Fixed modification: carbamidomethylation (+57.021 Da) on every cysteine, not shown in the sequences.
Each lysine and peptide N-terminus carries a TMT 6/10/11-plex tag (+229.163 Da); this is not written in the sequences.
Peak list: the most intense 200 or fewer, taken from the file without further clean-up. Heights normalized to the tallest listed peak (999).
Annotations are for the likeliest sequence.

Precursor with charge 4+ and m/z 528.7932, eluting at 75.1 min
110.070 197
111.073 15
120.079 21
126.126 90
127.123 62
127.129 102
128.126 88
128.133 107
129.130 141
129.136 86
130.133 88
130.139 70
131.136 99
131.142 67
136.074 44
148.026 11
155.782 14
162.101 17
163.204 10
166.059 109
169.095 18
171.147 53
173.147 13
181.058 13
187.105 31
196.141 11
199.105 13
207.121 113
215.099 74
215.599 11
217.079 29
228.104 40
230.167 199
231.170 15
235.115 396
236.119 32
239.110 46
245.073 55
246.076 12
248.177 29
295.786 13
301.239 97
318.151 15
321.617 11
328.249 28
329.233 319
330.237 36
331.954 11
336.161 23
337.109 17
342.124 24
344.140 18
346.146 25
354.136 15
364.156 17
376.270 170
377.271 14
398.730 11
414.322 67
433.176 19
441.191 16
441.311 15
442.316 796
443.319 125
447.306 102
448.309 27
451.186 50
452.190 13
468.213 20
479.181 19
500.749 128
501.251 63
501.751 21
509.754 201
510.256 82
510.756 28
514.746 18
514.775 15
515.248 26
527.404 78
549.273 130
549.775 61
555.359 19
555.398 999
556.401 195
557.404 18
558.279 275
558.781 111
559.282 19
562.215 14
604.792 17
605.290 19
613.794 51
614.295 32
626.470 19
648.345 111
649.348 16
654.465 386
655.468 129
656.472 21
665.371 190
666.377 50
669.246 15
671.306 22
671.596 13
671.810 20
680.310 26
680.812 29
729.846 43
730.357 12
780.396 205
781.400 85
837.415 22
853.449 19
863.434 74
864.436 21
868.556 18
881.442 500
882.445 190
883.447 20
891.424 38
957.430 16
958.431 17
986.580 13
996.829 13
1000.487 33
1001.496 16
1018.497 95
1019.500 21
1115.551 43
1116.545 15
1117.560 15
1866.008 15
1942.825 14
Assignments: 376.270 y(1) +K, 447.306 y(2) +A, 665.371 y(3) +W(+31.99), 780.396 y(4) +D, 881.442 y(5) +T, 1018.497 y(6) +H, 509.754 y(6)(2+), 1115.551 y(7) +P, 558.279 y(7)(2+), 680.310 y(9)(2+) +DE, 729.846 y(10)(2+) +V, 329.233 b(1) +V, 442.316 b(2) +L, 555.398 b(3) +L, 654.465 b(4) +V, 868.556 b(6) +VD, 648.345 y(3)-NH3, 863.434 y(5)-H2O, 1000.487 y(6)-H2O, 500.749 y(6)-H2O(2+), 549.273 y(7)-H2O(2+), 613.794 y(8)-H2O(2+), 671.306 y(9)-H2O(2+), 301.239 a(1), 414.322 a(2), 626.470 a(4), 187.105 internal VD-CO, 207.121 internal PH-CO, 215.099 internal VD, 217.079 internal TD, 235.115 internal PH, 239.110 internal HT, 245.073 internal DE, 318.151 internal PHT-H2O, 336.161 internal PHT, 342.124 internal DEP, 344.140 internal VDE, 346.146 internal EPH-H2O, 354.136 internal HTD, 364.156 internal EPH, 441.191 internal VDEP, 451.186 internal PHTD, 479.181 internal DEPH, 110.070 H immonium, 230.167 tag ion, 126.126 reporter, 127.123 reporter, 127.129 reporter, 128.126 reporter, 128.133 reporter, 129.130 reporter, 129.136 reporter, 130.133 reporter, 130.139 reporter, 131.136 reporter, 131.142 reporter, 111.073 H immonium 13C, 231.170 tag ion 13C, 236.119 internal PH 13C, 246.076 internal DE 13C, 330.237 b(1) 13C, 377.271 y(1) 13C, 443.319 b(2) 13C, 448.309 y(2) 13C, 452.190 internal PHTD 13C, 501.251 y(6)-H2O(2+) 13C, 501.751 y(6)-H2O(2+) 13C2, 510.256 y(6)(2+) 13C, 510.756 y(6)(2+) 13C2, 549.775 y(7)-H2O(2+) 13C, 556.401 b(3) 13C, 557.404 b(3) 13C2, 558.781 y(7)(2+) 13C, 559.282 y(7)(2+) 13C2, 614.295 y(8)-H2O(2+) 13C, 649.348 y(3)-NH3 13C, 655.468 b(4) 13C, 656.472 b(4) 13C2, 666.377 y(3) 13C, 671.810 y(9)-H2O(2+) 13C, 680.812 y(9)(2+) 13C, 781.400 y(4) 13C, 864.436 y(5)-H2O 13C, 882.445 y(5) 13C, 883.447 y(5) 13C2, 1001.496 y(6)-H2O 13C, 1019.500 y(6) 13C, 1116.545 y(7) 13C
Best candidate: VLLVVDEPHTDW(+31.99)AK (0.90)
Chemical formula: C91[13C]8H156N20[15N]2O28
Theoretical neutral mass: 2111.1669 Da
Precursor mass error: -10.9 ppm
Share of listed intensity explained: 90%
Backbone bonds with an ion: 13 of 13
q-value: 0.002
Organism: Mus musculus
Stretches of unproven order: none

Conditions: Sample species: Mus musculus. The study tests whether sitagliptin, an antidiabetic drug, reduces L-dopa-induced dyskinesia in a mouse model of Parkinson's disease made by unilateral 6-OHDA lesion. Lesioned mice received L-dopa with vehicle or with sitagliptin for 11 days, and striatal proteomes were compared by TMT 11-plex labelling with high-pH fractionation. The protease here was trypsin. Tandem mass spectra were obtained on Orbitrap Exploris 240 by means of HCD fragmentation.